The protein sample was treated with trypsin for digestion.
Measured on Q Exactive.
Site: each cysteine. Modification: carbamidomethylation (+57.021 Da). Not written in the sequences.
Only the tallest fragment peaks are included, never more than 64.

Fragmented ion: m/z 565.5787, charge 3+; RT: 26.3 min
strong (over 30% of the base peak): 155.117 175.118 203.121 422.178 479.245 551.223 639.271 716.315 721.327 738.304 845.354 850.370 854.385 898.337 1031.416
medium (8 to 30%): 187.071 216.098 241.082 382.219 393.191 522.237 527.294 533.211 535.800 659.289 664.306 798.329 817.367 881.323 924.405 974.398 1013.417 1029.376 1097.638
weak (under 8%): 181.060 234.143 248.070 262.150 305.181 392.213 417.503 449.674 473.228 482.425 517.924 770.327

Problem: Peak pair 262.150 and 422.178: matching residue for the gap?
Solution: gap=160.028; residue=cysteine (C) with carbamidomethylation; residue mass=160.031

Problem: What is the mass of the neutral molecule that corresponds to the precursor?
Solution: The neutral mass is 1693.714 Da, from (m/z − 1.00728) × 3.

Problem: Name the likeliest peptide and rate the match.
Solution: RVGCEGGEEGLECSR
Reliability: near certain

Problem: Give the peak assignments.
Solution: 551.223 (y4), 721.327 (y6), 716.315 (b7), 422.178 (y3), 845.354 (b8), 175.118 (y1), 1031.416 (b10), 850.370 (y7), 664.306 (y5), 659.289 (b6), 533.211 (y4-H2O), 187.071 (int(EG)), 974.398 (b9), 473.228 (b4), 262.150 (y2), 248.070 (int(CS))

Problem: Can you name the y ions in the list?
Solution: y1, y2, y3, y4, y5, y6 and y7.

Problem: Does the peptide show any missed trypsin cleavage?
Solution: The number of missed sites is 1: after R1.